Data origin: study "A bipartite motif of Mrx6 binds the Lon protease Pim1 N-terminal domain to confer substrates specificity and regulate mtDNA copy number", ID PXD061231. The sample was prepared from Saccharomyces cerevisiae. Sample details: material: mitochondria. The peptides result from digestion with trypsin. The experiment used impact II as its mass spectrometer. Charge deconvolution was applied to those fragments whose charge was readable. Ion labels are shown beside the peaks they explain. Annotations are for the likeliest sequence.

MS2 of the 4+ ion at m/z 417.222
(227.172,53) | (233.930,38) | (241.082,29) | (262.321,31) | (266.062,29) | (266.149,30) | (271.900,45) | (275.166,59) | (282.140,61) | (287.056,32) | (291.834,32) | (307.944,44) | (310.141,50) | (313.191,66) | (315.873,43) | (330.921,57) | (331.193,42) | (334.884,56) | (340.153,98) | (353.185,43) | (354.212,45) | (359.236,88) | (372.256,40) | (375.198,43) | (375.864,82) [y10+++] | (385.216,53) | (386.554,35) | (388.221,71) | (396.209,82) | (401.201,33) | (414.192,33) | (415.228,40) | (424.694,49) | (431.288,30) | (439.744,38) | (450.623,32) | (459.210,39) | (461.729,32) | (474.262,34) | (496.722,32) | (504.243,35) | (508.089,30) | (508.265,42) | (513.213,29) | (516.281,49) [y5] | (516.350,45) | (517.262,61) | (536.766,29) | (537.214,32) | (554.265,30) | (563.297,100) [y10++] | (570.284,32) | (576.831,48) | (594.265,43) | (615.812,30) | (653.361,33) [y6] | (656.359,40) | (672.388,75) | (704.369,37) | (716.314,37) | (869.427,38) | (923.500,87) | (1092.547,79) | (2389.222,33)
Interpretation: ELANLKEQSHGNVAR
Posterior probability: 60%
Neutral mass: 1664.859 Da